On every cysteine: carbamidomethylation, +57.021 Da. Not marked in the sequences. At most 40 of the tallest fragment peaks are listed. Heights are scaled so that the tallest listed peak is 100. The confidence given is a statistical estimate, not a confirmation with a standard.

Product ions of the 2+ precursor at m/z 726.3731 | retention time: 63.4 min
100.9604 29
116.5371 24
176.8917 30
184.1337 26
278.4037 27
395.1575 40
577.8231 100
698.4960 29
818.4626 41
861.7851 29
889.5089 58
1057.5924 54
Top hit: [Gln->pyro-Glu]-QDAPPAASLSAAEIK
Est. probability: 90%
Runners-up: none close
Chemical formula: C63H102N16O23
Calculated monoisotopic mass: 1450.7304 Da
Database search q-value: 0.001
Protein's organism: Pseudomonas aeruginosa
Observed mass: 1450.732 Da
Order not shown by the fragments: Q1-A3, P5-A6, S8-K15
Matched peaks:
ion	m/z
y8+	818.46
y9+	889.51
y11+	1057.59
y12++	577.82
b4+	395.16

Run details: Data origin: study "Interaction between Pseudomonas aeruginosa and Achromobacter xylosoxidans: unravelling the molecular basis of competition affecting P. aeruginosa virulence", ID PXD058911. Species in the dataset: Pseudomonas aeruginosa and Achromobacter xylosoxidans. The proteins were cleaved with trypsin. The spectra were recorded on Q Exactive HF.